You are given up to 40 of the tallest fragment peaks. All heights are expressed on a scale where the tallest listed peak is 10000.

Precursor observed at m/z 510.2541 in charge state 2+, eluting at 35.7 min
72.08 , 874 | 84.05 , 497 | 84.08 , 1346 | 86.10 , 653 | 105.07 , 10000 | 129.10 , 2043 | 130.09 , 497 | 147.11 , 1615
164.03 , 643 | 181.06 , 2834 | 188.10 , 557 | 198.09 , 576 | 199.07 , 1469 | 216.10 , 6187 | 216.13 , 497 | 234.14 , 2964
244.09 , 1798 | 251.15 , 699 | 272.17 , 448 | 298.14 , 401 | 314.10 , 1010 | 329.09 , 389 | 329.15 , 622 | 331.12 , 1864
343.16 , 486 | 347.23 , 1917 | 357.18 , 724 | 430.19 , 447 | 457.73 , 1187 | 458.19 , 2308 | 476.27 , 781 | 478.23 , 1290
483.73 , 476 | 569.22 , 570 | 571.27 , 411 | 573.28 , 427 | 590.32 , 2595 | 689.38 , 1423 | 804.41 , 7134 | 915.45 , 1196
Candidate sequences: {"SQDVNELSK": "99%"}
Modifications: none
Backbone bonds with an ion: 7 of 8
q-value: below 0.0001
Source protein: Protein/nucleic acid deglycase HchA (hchA, P64312)
Location: 2-10
Organism: Staphylococcus aureus
Residues whose order the peaks leave open: S1-Q2
Fragment matches:
y7 804.41
b2 216.10
y2 234.14
y5 590.32
internal-DVNE 458.19
y1-H2O 129.10
y3 347.23
b3 331.12
internal-QD 244.09
y1 147.11
b2-NH3 199.07
y6 689.38
K-NH3 immonium 84.08
y8-NH3 915.45
y8-H2O(2+) 457.73
b3-NH3 314.10
V immonium 72.08
y4 476.27
internal-NEL 357.18
L/I immonium 86.10
internal-DVN 329.15
b2-H2O 198.09
a2 188.10
y1-NH3 130.09
y2-H2O 216.13
E-H2O immonium 84.05
internal-QDV 343.16
b4 430.19
y5-NH3 573.28

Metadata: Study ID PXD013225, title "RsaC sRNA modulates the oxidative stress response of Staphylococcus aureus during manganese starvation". The sample derives from Staphylococcus aureus. Recorded for this sample: material: cytoplasmic proteins; method: label-free nanoLC-MS/MS. Peptides were produced with trypsin as the protease.